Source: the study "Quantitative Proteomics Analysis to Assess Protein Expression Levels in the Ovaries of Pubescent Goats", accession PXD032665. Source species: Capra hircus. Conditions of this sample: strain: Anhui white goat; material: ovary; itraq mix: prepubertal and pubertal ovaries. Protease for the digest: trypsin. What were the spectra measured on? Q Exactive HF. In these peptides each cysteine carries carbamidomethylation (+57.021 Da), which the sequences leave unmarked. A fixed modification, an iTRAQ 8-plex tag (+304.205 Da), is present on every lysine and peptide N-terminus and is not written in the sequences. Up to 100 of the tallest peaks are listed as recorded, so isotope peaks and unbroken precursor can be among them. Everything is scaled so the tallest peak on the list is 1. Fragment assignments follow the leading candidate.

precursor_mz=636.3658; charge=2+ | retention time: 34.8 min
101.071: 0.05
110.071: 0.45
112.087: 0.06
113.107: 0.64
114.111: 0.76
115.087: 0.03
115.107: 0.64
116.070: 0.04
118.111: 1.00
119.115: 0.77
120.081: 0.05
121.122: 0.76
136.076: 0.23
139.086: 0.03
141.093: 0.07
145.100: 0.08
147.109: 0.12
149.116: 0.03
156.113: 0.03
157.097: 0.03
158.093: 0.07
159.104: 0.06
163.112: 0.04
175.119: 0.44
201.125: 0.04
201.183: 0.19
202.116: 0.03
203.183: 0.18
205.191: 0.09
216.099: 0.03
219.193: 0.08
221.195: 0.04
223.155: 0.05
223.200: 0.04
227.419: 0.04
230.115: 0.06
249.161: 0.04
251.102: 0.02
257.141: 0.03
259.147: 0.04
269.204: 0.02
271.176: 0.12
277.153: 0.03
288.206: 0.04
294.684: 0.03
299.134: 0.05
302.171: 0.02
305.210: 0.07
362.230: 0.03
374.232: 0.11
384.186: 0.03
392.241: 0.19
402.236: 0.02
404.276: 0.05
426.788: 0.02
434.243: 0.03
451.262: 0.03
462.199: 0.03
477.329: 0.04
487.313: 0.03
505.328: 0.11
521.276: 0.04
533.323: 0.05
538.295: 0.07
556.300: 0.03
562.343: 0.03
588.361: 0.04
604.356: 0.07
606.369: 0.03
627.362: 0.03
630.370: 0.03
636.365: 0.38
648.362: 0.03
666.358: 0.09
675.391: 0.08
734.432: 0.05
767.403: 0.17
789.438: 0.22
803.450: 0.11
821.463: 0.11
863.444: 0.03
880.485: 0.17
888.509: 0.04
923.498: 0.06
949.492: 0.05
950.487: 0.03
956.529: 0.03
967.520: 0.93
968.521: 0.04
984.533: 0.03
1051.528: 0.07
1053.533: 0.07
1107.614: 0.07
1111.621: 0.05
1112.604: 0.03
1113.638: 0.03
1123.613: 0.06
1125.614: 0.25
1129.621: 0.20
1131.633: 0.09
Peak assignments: 175.119 = y1, 288.206 = y2, 451.262 = y3, 538.295 = y4, 666.358 = y5, 767.403 = y6, 880.485 = y7, 392.241 = b1, 505.328 = b2, 606.369 = b3, 734.432 = b4, 821.463 = b5, 984.533 = b6, 158.093 = y1-NH3, 271.176 = y2-NH3, 434.243 = y3-NH3, 521.276 = y4-NH3, 863.444 = y7-NH3, 487.313 = b2-H2O, 588.361 = b3-H2O, 803.450 = b5-H2O, 967.520 = b6-NH3, 477.329 = a2, 956.529 = a6, 627.362 = precursor-H2O^2, 636.365 = precursor^2, 202.116 = internal TQ-CO, 216.099 = internal QS, 230.115 = internal TQ, 249.161 = internal YL-CO, 251.102 = internal SY, 277.153 = internal YL, 101.071 = imm(Q), 112.087 = imm(R-NH3), 136.076 = imm(Y), 305.210 = tag ion, 113.107 = tag reporter, 114.111 = tag reporter, 115.107 = tag reporter, 118.111 = tag reporter, 119.115 = tag reporter, 121.122 = tag reporter, 968.521 = b6-NH3 isotope
Candidate peptides:
- SLTQSYLR 0.99
Mods: only the fixed ones
Explained intensity: 69%
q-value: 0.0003
Observed mass: 1270.717 Da